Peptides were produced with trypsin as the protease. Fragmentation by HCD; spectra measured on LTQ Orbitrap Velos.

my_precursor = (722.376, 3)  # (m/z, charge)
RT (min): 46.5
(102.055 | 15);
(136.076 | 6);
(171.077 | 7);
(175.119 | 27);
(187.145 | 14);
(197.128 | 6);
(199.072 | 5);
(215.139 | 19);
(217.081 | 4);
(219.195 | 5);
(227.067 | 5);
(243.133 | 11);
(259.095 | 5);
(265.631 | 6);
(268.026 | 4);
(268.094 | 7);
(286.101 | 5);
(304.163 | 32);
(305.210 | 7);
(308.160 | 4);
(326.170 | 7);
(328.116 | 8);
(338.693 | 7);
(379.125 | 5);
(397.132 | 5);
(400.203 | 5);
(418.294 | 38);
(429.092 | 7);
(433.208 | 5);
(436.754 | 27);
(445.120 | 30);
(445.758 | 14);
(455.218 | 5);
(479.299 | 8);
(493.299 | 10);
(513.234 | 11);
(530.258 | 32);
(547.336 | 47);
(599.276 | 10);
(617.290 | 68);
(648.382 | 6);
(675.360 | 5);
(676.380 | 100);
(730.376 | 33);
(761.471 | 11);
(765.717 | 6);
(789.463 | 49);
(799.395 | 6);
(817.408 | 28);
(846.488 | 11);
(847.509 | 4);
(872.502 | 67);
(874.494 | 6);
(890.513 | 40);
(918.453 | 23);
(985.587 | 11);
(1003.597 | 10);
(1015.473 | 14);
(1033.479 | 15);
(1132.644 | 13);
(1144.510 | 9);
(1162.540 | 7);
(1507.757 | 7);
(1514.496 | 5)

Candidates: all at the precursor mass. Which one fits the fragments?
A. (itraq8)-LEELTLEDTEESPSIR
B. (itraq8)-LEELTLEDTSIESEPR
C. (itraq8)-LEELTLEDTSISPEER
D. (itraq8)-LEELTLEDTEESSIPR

Option C: (itraq8)-LEELTLEDTSISPEER. Matched ions (b and y): 12 for A, 14 for B, 18 for C and 12 for D.

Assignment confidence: high
Marked peaks: 676.380 b3 | 617.290 y5 | 872.502 b5-H2O | 789.463 b4 | 547.336 b2 | 890.513 b5 | 418.294 b1 | 730.376 y6 | 530.258 y4 | 304.163 y2 | 817.408 y7 | 175.119 y1 | 918.453 y8 | 215.139 int(LT) | 102.055 E immonium | 1033.479 y9 | 1015.473 y9-H2O | 187.145 int(LT-CO) | 1132.644 b7 | 761.471 a4 | 243.133 int(EL) | 513.234 y4-NH3 | 985.587 b6-H2O | 1003.597 b6 | 599.276 y5-H2O | 1144.510 y10-H2O | 1162.540 y10 | 305.210 cleaved tag | 197.128 int(LT-H2O) | 799.395 y7-H2O | 648.382 a3 | 265.631 y4 2+ | 259.095 int(EE) | 433.208 y3 | 199.072 int(DT-H2O) | 400.203 y7-H2O 2+ | 217.081 int(DT)